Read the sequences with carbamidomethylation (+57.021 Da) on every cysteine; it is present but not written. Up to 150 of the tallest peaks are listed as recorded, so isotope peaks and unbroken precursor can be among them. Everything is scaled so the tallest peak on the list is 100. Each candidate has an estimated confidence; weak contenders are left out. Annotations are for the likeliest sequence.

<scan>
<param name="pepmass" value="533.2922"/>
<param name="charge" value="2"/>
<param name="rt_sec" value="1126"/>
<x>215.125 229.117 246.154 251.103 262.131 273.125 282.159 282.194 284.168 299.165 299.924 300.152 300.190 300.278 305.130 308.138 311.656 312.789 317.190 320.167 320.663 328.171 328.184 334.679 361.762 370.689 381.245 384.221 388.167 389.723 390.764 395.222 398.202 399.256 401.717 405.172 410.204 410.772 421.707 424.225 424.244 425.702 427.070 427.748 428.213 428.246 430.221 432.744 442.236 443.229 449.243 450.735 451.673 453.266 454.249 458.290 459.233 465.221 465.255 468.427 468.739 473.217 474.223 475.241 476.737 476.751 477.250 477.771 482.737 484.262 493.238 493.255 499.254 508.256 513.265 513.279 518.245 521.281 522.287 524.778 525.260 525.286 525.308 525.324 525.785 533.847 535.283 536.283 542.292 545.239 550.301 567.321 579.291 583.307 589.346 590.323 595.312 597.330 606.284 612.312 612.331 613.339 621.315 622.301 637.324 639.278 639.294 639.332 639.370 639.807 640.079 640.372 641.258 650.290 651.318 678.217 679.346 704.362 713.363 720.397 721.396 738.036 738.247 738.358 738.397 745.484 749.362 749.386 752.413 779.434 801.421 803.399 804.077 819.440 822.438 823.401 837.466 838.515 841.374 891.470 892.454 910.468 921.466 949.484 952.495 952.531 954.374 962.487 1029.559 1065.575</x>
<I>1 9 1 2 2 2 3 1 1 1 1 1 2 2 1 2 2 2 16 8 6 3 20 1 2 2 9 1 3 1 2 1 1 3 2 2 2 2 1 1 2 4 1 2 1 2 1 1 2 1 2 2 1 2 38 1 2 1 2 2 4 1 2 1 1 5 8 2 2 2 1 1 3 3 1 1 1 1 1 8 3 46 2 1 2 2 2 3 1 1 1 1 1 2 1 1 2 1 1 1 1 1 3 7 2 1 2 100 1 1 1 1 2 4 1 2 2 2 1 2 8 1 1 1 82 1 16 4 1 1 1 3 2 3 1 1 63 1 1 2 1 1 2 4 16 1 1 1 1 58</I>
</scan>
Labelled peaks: y_2+ = 246.154, y_3+ = 317.190, y_4+ = 454.249, y_5+ = 525.286, y_6+ = 639.332, y_6++ = 320.167, y_7+ = 738.397, y_8+ = 837.466, y_9+ = 952.495, y_9++ = 476.751, b_2+ = 229.117, b_3+ = 328.184, b_6+ = 612.331, b_7+ = 749.386, b_9+ = 891.470, y_5-NH3+ = 508.256, y_6-NH3+ = 622.301, y_6-NH3++ = 311.656, b_6-NH3+ = 595.312, b_8-NH3+ = 803.399, b_8-H2O++ = 401.717, a_3+ = 300.190, a_7+ = 721.396, prec-NH3++ = 524.778, prec+ = 1065.575, int(VVNA) = 384.221, int(DVVN) = 428.213
Candidates, best first: {"LDVVNAHAAR": 0.99}
Mods: none
Formula: C45H76N16O14
Calculated mass: 1064.5727 Da
Intensity explained: 69%
Bonds covered: 9 of 9
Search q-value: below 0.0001
Order not shown by the fragments: none

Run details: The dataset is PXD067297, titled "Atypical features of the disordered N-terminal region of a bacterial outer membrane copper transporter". The sample was taken from Caulobacter vibrioides NA1000. Sample details: strain: NA1000; medium: PYE. The digest was prepared with trypsin. Instrument | timsTOF Pro.